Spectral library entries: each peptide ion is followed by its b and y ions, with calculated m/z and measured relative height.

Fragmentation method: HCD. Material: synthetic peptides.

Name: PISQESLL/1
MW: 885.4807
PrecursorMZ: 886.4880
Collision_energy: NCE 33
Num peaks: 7
211.144 100 b2
245.186 14 y2
298.176 77 b3
426.235 77 b4
555.277 62 b5
642.309 65 b6
755.393 19 b7

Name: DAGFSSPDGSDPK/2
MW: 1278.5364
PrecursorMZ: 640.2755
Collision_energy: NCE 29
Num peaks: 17
147.113 7 y1
187.071 38 b2
244.093 66 b3
244.166 53 y2
358.167 5 y7^2
359.193 8 y3
391.161 12 b4
401.682 1 y8^2
478.193 6 b5
503.246 20 y5
565.225 4 b6
618.273 5 y6
715.326 65 y7
802.358 39 y8
889.390 100 y9
1036.458 15 y10
1093.480 21 y11

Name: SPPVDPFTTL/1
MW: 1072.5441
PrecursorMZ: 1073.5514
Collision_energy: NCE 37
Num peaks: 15
132.102 2 y1
185.092 100 b2
233.150 16 y2
282.145 50 b3
334.197 6 y3
381.213 14 b4
481.266 2 y4
496.240 25 b5
578.318 13 y5
593.293 2 b6
693.345 1 y6
740.361 2 b7
841.409 1 b8
889.467 2 y8
986.519 7 y9

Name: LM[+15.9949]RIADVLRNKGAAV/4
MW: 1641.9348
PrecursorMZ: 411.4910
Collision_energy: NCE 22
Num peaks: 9
118.086 8 y1
301.178 4 b5^2
461.612 20 y13^3
464.290 12 y9^2
485.614 8 b13^3
509.293 16 b14^3
510.624 100 y14^3
521.804 24 y10^2
557.322 16 y11^2

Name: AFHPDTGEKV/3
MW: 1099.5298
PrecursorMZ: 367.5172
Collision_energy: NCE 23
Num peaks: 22
118.086 7 y1
216.626 4 y4^2
219.113 2 b2
246.181 14 y2
267.150 3 y5^2
284.629 8 b5^2
335.153 3 b6^2
356.172 27 b3
363.664 1 b7^2
373.190 23 y7^2
375.224 6 y3
432.245 34 y4
441.719 37 y8^2
492.233 3 b9^2
515.254 77 y9^2
533.293 21 y5
568.251 18 b5
648.320 7 y6
669.299 2 b6
726.321 3 b7
745.373 100 y7
855.363 4 b8

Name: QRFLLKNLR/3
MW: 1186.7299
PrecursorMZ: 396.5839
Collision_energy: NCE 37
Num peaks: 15
143.087 1 b2^2
175.119 52 y1
216.621 4 b3^2
265.674 3 y4^2
285.167 54 b2
288.203 26 y2
402.246 100 y3
432.235 70 b3
452.292 2 y7^2
530.341 86 y4
545.319 59 b4
643.425 21 y5
658.404 11 b5
756.509 2 y6
786.498 2 b6